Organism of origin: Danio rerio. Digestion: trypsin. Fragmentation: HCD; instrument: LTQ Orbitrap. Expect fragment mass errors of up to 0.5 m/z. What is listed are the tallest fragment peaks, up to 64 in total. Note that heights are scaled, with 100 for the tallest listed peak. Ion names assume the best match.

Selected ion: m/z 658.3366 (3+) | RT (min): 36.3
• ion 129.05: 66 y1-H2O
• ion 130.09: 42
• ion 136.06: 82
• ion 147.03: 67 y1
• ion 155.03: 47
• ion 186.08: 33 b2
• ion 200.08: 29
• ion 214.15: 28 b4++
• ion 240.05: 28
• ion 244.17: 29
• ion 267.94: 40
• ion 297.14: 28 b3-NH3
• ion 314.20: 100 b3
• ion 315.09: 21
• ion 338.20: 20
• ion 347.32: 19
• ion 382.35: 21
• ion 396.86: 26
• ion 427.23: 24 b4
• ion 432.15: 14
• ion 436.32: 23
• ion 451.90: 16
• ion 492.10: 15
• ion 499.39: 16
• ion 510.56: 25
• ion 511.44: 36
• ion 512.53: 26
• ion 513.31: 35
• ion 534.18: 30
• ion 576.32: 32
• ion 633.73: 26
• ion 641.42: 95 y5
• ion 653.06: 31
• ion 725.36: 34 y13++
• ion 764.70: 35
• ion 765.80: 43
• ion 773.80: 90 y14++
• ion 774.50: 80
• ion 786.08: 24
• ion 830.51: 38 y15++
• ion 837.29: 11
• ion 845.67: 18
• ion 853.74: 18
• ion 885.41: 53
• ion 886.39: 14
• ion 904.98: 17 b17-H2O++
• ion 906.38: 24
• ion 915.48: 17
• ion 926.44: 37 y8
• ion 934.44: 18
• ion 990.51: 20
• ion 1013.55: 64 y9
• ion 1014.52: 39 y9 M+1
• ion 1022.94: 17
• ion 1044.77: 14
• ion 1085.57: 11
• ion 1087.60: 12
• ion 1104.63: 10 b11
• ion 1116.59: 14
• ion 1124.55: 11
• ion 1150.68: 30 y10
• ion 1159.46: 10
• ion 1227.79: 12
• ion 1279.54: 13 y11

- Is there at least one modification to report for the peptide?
  None to report.

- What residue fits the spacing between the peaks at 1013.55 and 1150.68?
  Taking the difference yields 137.13, in agreement with histidine (H), residue mass 137.06.

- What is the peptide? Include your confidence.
  NAQIPGIEHSGLDHSNRK - 99%

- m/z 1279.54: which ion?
  m/z 1279.54 represents y11, namely the last 11 residues (EHSGLDHSNRK), charge 1+.